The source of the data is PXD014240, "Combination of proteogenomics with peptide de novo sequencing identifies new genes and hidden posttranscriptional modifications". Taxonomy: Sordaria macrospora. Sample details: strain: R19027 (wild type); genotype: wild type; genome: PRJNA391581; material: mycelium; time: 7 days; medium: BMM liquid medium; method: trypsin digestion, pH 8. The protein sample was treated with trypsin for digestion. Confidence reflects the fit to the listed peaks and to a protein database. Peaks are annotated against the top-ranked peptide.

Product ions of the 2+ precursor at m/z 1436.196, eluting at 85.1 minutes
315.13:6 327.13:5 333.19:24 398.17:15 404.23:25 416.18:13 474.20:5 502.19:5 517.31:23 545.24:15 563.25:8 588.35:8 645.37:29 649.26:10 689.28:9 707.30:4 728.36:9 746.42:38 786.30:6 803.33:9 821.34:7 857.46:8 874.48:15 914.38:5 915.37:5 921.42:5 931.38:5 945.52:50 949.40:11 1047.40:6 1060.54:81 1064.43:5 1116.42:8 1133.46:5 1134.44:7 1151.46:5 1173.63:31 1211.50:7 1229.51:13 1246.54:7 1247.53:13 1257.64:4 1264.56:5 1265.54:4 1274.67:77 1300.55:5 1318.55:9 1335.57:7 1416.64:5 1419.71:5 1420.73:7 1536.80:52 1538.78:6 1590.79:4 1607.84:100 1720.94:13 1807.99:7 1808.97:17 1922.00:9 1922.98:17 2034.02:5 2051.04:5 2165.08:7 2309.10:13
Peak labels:
  333.19 y2
  404.23 y3
  517.31 y4
  588.35 y5
  645.37 y6
  746.42 y7
  874.48 y8
  945.52 y9
  1060.54 y10
  1173.63 y11
  1274.67 y12
  1536.80 y14
  1607.84 y15
  1720.94 y16
  1922.98 y18
  2051.04 y19
  2165.08 y20
  315.13 b3
  416.18 b4
  563.25 b5
  707.30 b7
  821.34 b8
  949.40 b9
  1064.43 b10
  1151.46 b11
  1264.56 b12
  1335.57 b13
  857.46 y8-NH3
  1257.64 y12-NH3
  1419.71 y13-H2O
  2034.02 y19-NH3
  398.17 b4-H2O
  545.24 b5-H2O
  689.28 b7-H2O
  803.33 b8-H2O
  931.38 b9-H2O
  1047.40 b10-NH3
  1133.46 b11-H2O
  1134.44 b11-NH3
  1246.54 b12-H2O
  1247.53 b12-NH3
  1318.55 b13-NH3
  1416.64 b14-H2O
  1420.73 y13-H2O 13C
Proposed sequence: ADQTFGSNQDSIAVYTIDAQTGALAWK
Assignment confidence: 99%
Calculated mass: 2870.3723 Da | Bond coverage: 21 of 26 | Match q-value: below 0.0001 | Source protein: 6-phosphogluconolactonase (SMACR_07732, A0A8S8ZMK4) | Protein positions: 292-318 | Taxon: Sordaria macrospora | Residues whose order the peaks leave open: A1-Q3, G6-S7, V14-Y15, W26-K27